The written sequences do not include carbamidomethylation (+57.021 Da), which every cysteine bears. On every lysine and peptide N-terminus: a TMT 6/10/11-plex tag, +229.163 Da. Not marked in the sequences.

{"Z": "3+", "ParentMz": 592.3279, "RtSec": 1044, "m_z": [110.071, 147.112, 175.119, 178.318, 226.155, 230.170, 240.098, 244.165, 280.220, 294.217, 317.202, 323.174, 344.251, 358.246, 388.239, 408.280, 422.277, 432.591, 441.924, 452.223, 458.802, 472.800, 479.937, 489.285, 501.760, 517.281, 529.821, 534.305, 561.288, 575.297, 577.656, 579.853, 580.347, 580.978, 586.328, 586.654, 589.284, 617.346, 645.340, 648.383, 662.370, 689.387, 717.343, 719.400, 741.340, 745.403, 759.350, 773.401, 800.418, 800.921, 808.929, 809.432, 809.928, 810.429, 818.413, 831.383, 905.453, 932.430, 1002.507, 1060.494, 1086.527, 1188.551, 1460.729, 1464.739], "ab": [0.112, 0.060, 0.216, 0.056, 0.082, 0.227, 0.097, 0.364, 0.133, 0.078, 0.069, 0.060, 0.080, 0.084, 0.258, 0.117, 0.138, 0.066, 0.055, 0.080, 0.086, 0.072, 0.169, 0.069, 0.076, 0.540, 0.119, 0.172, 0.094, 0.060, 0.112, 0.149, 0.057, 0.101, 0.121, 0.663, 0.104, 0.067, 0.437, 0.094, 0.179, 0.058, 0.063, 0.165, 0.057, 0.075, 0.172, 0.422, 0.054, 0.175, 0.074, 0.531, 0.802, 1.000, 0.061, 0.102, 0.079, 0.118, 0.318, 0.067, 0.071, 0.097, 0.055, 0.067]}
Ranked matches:
1. KQQTNQHNYR 99%
PTMs: only the fixed ones
Formula: C70[13C]8H125N23[15N]2O22
Calculated mass: 1773.9640 Da
Mass error: -1.2 ppm
Cleavages seen: 9 of 9
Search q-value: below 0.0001
Protein: PH-interacting protein (PHIP, Q8WWQ0)
Position in protein: 788-797
Order taken from the database: none
Ion assignments: 175.12 = y1; 452.22 = y3; 589.28 = y4; 717.34 = y5; 831.38 = y6; 932.43 = y7; 1060.49 = y8; 1188.55 = y9; 294.22 = b1 2+; 358.25 = b2 2+; 422.28 = b3 2+; 472.80 = b4 2+; 529.82 = b5 2+; 719.40 = b8 2+; 586.33 = precursor-H2O 3+; 586.65 = precursor-NH3 3+; 110.07 = H immonium; 230.17 = whole tag

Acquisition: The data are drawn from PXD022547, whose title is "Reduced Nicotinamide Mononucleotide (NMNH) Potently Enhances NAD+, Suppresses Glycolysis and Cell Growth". The sample derives from Homo sapiens. Sample conditions: material: cultured cells. Enzymatic digestion was performed using trypsin. For these measurements the instrument was Orbitrap Fusion Lumos and fragmentation was done by HCD.